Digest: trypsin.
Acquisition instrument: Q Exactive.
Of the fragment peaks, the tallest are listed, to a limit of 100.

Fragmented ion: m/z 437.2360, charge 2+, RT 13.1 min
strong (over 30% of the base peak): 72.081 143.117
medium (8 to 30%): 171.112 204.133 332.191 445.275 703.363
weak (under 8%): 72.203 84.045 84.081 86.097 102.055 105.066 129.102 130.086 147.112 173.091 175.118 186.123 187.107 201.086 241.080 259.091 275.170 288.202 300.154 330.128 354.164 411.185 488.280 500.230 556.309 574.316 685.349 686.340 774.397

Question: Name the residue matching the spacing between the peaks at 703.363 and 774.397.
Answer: The gap amounts to 71.034; the matching residue is alanine (A) at residue mass 71.037.

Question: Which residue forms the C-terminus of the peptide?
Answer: K (lysine).

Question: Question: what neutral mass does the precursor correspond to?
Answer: Using (m/z − 1.00728) × 2, the mass is 872.457 Da.

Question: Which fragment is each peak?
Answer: y1 147.11, y2 204.13, y3 275.17, y4 332.19, y5 445.28, y6 574.32, y7 703.36, y8 774.40, b2 171.11, b3 300.15, y1-H2O 129.10, y1-NH3 130.09, y2-H2O 186.12, y2-NH3 187.11, y6-H2O 556.31, y7-H2O 685.35, b4-H2O 411.19, a2 143.12, internal AE-CO 173.09, internal AE 201.09, internal EE-H2O 241.08, internal EE 259.09, internal AEE 330.13, imm V 72.08, imm E-H2O 84.05, imm K-NH3 84.08, imm L/I 86.10, imm E 102.06

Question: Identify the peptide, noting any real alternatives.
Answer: VAEELGAGK, confident, 99%

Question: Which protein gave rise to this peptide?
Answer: cysteine synthase (cysK, A0A0K2GDY0), residues 279 to 287.

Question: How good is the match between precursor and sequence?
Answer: Error in ppm: -3.3 (calculated m/z 437.2374).

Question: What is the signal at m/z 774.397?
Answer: The signal at m/z 774.397 is annotated y8: the last 8 residues (AEELGAGK), charge 1+.